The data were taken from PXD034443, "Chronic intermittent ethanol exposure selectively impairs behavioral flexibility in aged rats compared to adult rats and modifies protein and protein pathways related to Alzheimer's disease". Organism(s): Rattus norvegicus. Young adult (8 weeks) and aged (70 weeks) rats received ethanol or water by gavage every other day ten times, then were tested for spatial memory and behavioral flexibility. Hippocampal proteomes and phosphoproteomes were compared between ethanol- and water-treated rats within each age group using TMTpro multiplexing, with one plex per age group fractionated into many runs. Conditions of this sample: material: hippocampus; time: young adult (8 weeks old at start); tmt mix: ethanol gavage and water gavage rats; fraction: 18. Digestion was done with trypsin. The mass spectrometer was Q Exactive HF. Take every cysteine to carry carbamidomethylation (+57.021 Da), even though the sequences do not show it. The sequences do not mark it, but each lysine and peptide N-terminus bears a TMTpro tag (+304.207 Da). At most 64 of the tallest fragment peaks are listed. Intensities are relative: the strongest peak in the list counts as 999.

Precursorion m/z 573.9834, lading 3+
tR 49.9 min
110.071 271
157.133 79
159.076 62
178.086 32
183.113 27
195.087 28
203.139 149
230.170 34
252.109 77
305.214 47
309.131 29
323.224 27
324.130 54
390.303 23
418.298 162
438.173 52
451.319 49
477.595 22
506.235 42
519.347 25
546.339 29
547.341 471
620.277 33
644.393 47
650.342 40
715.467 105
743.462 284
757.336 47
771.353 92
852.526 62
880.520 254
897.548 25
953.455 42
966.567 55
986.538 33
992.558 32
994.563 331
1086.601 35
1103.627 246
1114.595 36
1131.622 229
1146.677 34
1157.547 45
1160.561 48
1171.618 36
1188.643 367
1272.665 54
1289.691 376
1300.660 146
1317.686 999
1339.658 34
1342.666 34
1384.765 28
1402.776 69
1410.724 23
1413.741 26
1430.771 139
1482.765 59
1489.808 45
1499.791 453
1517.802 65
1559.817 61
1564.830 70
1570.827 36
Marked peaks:
  203.139 y2
  418.298 b1
  547.341 b2
  644.393 b3
  743.462 b4
  880.520 b5
  994.563 b6
  1131.622 b7
  1188.643 b8
  1317.686 b9
  1430.771 b10
  1517.802 b11
  1114.595 b7-NH3
  1171.618 b8-NH3
  1300.660 b9-NH3
  650.342 b9-H2O++
  1413.741 b10-NH3
  1499.791 b11-H2O
  1570.827 b12-H2O
  390.303 a1
  519.347 a2
  715.467 a4
  852.526 a5
  966.567 a6
  1103.627 a7
  1289.691 a9
  1402.776 a10
  1489.808 a11
  159.076 internal-SA
  195.087 internal-HG
  252.109 internal-HN
  309.131 internal-NHG
  324.130 internal-HGE
  438.173 internal-NHGE
  110.071 immonium H
  305.214 intact tag
Candidate: LEPVHNHGELSAI
How sure: 0.99
Formula: C70[13C]7H123N19[15N]2O23 | Cleavages seen: 11 of 12 | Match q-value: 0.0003 | Organism: Rattus norvegicus | Order not fixed by the main ion series: A12-I13